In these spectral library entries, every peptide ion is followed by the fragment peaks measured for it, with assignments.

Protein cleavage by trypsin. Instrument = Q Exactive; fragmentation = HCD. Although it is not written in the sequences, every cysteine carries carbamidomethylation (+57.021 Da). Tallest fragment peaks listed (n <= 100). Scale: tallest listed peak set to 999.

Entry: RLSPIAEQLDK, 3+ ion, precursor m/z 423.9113
• 110.071 | 88
• 112.087 | 49 <immonium R-NH3>
• 115.086 | 50
• 120.081 | 168
• 127.050 | 103
• 129.066 | 47
• 129.102 | 290 <y1-H2O>
• 130.065 | 690
• 130.086 | 135 <y1-NH3>
• 136.076 | 302
• 143.118 | 64
• 145.061 | 56
• 145.097 | 87
• 147.112 | 263 <y1>
• 148.043 | 80
• 149.023 | 264
• 156.077 | 50
• 157.133 | 44
• 159.092 | 61
• 166.086 | 74
• 170.060 | 936
• 171.113 | 70
• 173.056 | 100
• 173.092 | 74
• 173.129 | 60
• 175.119 | 186
• 180.014 | 208
• 183.149 | 104
• 185.165 | 48
• 187.071 | 50
• 196.144 | 268
• 197.129 | 76
• 200.139 | 48
• 201.087 | 88
• 208.015 | 47
• 211.976 | 43
• 213.645 | 281
• 221.960 | 284
• 224.139 | 72
• 226.107 | 88
• 226.154 | 111
• 235.108 | 60
• 238.999 | 63
• 239.971 | 285
• 240.098 | 84
• 243.135 | 58 <y4-H2O++>
• 244.165 | 498
• 252.874 | 44
• 253.118 | 79
• 260.094 | 55
• 262.140 | 129 <y2>
• 265.118 | 192
• 266.959 | 102
• 267.031 | 79
• 270.189 | 104 <b2>
• 274.188 | 60
• 276.088 | 112
• 278.023 | 347
• 278.104 | 100
• 289.133 | 112
• 290.052 | 81
• 293.113 | 90
• 296.033 | 148
• 308.062 | 124
• 317.127 | 78
• 323.816 | 44
• 329.147 | 147 <int(AEQ)>
• 329.230 | 68 <a3>
• 339.214 | 161 <b3-H2O>
• 340.023 | 76
• 346.153 | 58
• 353.181 | 42
• 355.197 | 66
• 357.179 | 45 <int(QLD)>
• 357.223 | 999 <b3>
• 362.107 | 67
• 371.202 | 51
• 374.150 | 54
• 375.224 | 130 <y3>
• 379.084 | 89
• 388.230 | 45
• 437.251 | 64 <b4-NH3>
• 457.187 | 59
• 485.275 | 49 <y4-H2O>
• 486.257 | 116 <y4-NH3>
• 503.284 | 64 <y4>
• 531.278 | 47
• 539.367 | 137 <a5>
• 541.309 | 43
• 567.360 | 208 <b5>
• 571.319 | 77
• 614.311 | 54 <y5-H2O>
• 615.322 | 73
• 622.331 | 169
• 632.324 | 82 <y5>
• 635.315 | 61
• 638.403 | 78 <b6>
• 678.341 | 104
• 703.360 | 262 <y6>
• 728.406 | 47
Assignment confidence: almost certain, 99%

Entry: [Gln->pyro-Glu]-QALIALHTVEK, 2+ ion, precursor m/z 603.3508
• 110.071 | 297 <immonium H>
• 112.086 | 44
• 120.081 | 250
• 129.102 | 168 <y1-H2O>
• 130.065 | 143
• 130.087 | 163 <y1-NH3>
• 131.081 | 51
• 132.081 | 93
• 136.075 | 156
• 143.118 | 47
• 146.060 | 45
• 147.113 | 189 <y1>
• 157.061 | 46
• 157.133 | 114
• 159.077 | 60
• 159.091 | 509
• 159.113 | 63
• 164.034 | 59
• 171.112 | 52
• 171.149 | 75
• 173.129 | 45
• 175.119 | 226
• 181.061 | 167
• 183.111 | 43
• 184.071 | 51
• 185.128 | 123
• 187.087 | 44
• 187.144 | 286
• 191.081 | 43
• 199.071 | 93
• 199.180 | 167
• 201.123 | 117
• 208.073 | 51
• 208.098 | 117
• 211.144 | 43
• 215.138 | 41
• 216.097 | 999
• 219.149 | 66
• 225.098 | 47
• 227.175 | 112
• 228.134 | 61
• 229.092 | 50
• 239.114 | 160
• 240.135 | 75
• 241.135 | 46
• 242.149 | 107
• 244.165 | 58
• 258.144 | 57 <y2-H2O>
• 262.117 | 55
• 271.070 | 48
• 276.153 | 48 <y2>
• 284.160 | 63
• 288.098 | 70
• 296.160 | 104 <b3>
• 303.174 | 42
• 306.107 | 118
• 318.144 | 67
• 329.181 | 219
• 337.158 | 40
• 352.198 | 46
• 363.187 | 42
• 375.222 | 56 <y3>
• 381.249 | 186 <a4>
• 382.238 | 54
• 387.167 | 59
• 399.229 | 47 <y7++>
• 405.221 | 101
• 409.243 | 242 <b4>
• 416.260 | 57
• 423.234 | 59
• 476.273 | 147 <y4>
• 480.281 | 125 <b5>
• 481.780 | 54
• 502.797 | 41
• 504.287 | 72
• 531.315 | 75
• 580.306 | 50
• 595.317 | 70 <y5-H2O>
• 613.324 | 161 <y5>
• 626.399 | 672
• 651.344 | 62
• 661.350 | 72
• 667.324 | 41
• 684.362 | 53
• 726.419 | 155 <y6>
• 731.306 | 49
• 738.355 | 103
• 763.457 | 266
• 764.447 | 112
• 797.451 | 371 <y7>
• 863.439 | 50
• 891.514 | 107
• 910.532 | 73 <y8>
• 912.526 | 44 <b9-H2O>
• 927.508 | 86
• 957.488 | 53
• 958.466 | 166
• 959.447 | 43
• 962.553 | 307
• 1061.620 | 225
Assignment confidence: almost certain, 99%

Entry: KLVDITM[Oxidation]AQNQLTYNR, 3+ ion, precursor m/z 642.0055
• 110.072 | 334
• 115.050 | 222
• 115.087 | 85
• 120.081 | 240
• 129.066 | 103
• 129.102 | 890
• 130.066 | 146
• 130.086 | 448
• 136.076 | 417 <immonium Y>
• 141.102 | 74
• 143.118 | 102
• 147.113 | 642
• 157.060 | 313
• 158.093 | 127 <y1-NH3>
• 159.091 | 377
• 170.060 | 137
• 171.114 | 86
• 173.128 | 84
• 174.087 | 134
• 175.118 | 387 <y1>
• 182.128 | 162
• 183.113 | 280
• 185.055 | 243
• 186.088 | 147
• 200.139 | 313
• 201.123 | 130
• 202.082 | 597
• 204.134 | 213
• 211.108 | 120
• 214.119 | 109
• 215.138 | 116
• 226.082 | 136
• 228.136 | 136
• 230.077 | 104
• 242.147 | 94
• 242.186 | 101 <b2>
• 243.109 | 112
• 244.039 | 91
• 246.182 | 100
• 249.092 | 161
• 272.134 | 136 <y2-NH3>
• 274.119 | 189
• 289.161 | 186 <y2>
• 299.097 | 101
• 300.080 | 135
• 303.202 | 260
• 317.109 | 455
• 325.150 | 264
• 326.705 | 141 <b6-H2O++>
• 341.256 | 116 <b3>
• 400.222 | 250 <b7-H2O++>
• 416.284 | 127
• 452.224 | 350 <y3>
• 456.279 | 162 <b4>
• 458.166 | 176
• 459.177 | 246
• 462.218 | 104
• 470.308 | 282
• 475.234 | 183
• 478.208 | 124
• 483.744 | 103
• 510.244 | 81 <y8-NH3++>
• 534.226 | 102
• 536.251 | 131 <y4-NH3>
• 541.256 | 190
• 553.271 | 999 <y4>
• 569.363 | 286 <b5>
• 609.286 | 148
• 609.777 | 86
• 624.283 | 99
• 633.296 | 350
• 650.354 | 212
• 651.368 | 227
• 652.396 | 243 <b6-H2O>
• 666.357 | 892 <y5>
• 670.412 | 130 <b6>
• 700.357 | 112
• 701.356 | 130
• 751.313 | 106
• 756.351 | 213
• 762.388 | 119
• 776.391 | 113 <y6-H2O>
• 777.386 | 154 <y6-NH3>
• 779.407 | 417
• 780.404 | 553
• 794.411 | 223 <y6>
• 817.449 | 115 <b7>
• 840.450 | 162
• 841.464 | 151
• 871.373 | 112
• 888.481 | 107 <b8>
• 891.424 | 243 <y7-NH3>
• 908.458 | 487 <y7>
• 935.400 | 131
• 966.482 | 491
• 1016.528 | 93 <b9>
• 1049.849 | 92
• 1056.459 | 133
• 1081.512 | 460
• 1884.901 | 109
Assignment confidence: almost certain, 99%